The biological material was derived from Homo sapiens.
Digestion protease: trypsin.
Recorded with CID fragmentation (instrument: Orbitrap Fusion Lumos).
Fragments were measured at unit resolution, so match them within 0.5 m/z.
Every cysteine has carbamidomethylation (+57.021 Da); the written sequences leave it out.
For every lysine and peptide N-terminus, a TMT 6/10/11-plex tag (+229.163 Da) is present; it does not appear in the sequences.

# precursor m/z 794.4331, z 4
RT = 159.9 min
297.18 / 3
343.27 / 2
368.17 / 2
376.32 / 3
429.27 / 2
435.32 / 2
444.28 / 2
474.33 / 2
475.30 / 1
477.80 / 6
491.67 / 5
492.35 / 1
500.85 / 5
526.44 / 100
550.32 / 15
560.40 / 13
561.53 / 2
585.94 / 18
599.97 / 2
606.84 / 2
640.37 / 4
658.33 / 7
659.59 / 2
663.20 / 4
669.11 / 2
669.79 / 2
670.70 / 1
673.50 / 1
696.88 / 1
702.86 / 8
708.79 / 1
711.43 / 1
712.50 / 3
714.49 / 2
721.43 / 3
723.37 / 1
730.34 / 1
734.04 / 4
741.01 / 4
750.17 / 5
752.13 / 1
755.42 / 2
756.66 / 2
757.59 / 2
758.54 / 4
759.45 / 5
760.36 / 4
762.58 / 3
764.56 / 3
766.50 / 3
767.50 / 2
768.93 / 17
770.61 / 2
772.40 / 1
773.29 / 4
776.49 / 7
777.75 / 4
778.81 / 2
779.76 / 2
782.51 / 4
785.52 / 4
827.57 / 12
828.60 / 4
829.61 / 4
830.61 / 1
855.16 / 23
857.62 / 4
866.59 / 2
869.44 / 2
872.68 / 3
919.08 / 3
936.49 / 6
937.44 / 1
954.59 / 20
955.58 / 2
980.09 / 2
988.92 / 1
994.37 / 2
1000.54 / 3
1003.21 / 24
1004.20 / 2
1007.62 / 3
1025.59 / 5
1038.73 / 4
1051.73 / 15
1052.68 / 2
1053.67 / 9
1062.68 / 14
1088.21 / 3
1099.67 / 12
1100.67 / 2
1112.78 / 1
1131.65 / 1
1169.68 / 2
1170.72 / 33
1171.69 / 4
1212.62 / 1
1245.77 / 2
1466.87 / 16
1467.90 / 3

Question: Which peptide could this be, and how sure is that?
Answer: ETPQDSLVAPAQPPSQTFPPPSLPSK
ID confidence: 99%
Other possibilities: -

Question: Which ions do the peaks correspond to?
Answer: 526.44 y8^2, 1170.72 b9, 1003.21 y17^2, 855.16 y14^2, 954.59 y7 or y16^2, 585.94 b9^2, 1466.87 b12, 550.32 b8^2, 1051.73 y8, 1062.68 b18^2, 560.40 y3, 1099.67 b8, 1053.67 b18-H2O^2, 1038.73 y18^2, 1171.69 b9 M+1, 857.62 y6, 919.08 y15^2, 1000.54 b7, 1467.90 b12 M+1, 1088.21 y19^2, 376.32 y1, 714.49 y11^2, 869.44 b6-H2O, 561.53 y3 M+1, 1052.68 y8 M+1, 1100.67 b8 M+1

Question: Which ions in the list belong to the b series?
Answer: b7, b8, b9, b12 and b18.

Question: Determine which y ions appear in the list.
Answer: y1, y3, y6, y8, y11, y14, y15, y17, y18 and y19.

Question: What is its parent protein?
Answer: AF4/FMR2 family member 1 (AFF1, P51825), residues 257 to 282.

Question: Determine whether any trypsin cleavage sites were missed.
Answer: The peptide contains none.